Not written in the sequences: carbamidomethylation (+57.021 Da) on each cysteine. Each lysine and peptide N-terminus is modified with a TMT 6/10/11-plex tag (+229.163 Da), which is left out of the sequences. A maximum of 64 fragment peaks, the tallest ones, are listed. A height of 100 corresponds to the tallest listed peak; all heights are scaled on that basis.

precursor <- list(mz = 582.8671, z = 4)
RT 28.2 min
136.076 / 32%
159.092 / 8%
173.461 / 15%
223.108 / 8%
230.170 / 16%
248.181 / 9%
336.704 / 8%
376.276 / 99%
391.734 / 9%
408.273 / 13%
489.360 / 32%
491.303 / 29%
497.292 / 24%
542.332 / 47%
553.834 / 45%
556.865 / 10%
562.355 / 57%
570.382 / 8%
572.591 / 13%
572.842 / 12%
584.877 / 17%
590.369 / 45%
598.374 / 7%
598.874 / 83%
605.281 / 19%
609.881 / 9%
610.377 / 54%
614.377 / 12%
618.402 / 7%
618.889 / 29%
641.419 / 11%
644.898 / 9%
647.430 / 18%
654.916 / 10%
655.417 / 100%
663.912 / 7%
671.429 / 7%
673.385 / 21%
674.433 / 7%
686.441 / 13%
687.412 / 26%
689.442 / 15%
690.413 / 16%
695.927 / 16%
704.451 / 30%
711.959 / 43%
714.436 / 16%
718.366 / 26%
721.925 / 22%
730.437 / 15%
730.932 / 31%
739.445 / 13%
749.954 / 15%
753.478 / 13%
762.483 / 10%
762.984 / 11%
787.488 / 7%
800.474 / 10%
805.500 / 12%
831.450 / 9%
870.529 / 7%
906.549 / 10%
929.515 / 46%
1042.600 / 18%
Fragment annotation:
- 230.170: tag ion
- 376.276: y1
- 408.273: b3++
- 489.360: y2
- 542.332: b6++
- 598.874: b7++
- 647.430: y4
- 655.417: b8++
- 686.441: y5-H2O
- 704.451: y5
- 711.959: b9++
- 753.478: b10-H2O++
- 762.483: b10++
- 762.984: b10++ isotope
- 787.488: y6-H2O
- 805.500: y6
- 906.549: y7
Suggested sequence: DIKPGNLLLTTGGTLK (prob. 99%)
Modifications: only the fixed ones
Monoisotopic mass: 2327.4397 Da
Share of listed intensity explained: 39%
Source protein: Serine/threonine-protein kinase STK11 (STK11, Q15831)
Position in protein: 176-191
Species: Homo sapiens
Neutral mass: 2327.439 Da
Stretches of unproven order: D1-K3, P4-N6, G13-T14

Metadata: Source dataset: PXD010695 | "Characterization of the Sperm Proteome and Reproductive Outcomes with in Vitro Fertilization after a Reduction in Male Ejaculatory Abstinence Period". Derived from Homo sapiens. Experimental condition: material: sperm from semen; clinical group: normal. The peptides result from digestion with trypsin. Spectra were acquired by HCD fragmentation; the instrument was Orbitrap Fusion.